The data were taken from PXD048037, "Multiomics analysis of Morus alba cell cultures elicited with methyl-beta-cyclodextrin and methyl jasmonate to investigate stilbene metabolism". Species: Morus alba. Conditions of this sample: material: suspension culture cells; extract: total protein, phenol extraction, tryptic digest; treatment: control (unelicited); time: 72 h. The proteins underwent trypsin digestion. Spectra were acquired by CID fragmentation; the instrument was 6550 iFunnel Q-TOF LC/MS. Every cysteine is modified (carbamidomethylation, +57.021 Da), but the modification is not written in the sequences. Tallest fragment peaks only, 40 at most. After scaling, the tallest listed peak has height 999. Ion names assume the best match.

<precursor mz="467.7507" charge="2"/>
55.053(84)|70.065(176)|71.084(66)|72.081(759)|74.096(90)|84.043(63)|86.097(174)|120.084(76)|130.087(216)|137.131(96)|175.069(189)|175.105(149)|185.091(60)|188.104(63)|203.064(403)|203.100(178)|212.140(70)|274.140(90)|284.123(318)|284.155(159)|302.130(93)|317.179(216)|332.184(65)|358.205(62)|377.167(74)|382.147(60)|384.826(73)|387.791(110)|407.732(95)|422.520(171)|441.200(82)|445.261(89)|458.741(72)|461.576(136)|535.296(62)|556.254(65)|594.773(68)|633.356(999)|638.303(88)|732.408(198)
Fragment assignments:
633.356  y5
317.179  y5++
203.064  b2 +DS
302.130  b3 +V
130.087  y1-NH3
358.205  y6-NH3++
284.123  b3-H2O
175.069  a2
274.140  a3
458.741  parent-H2O++
70.065  Imm-P
72.081  Imm-V
84.043  Imm-E-H2O
86.097  Imm-L/I
Putative IDs:
  DSVPFLEK (possible)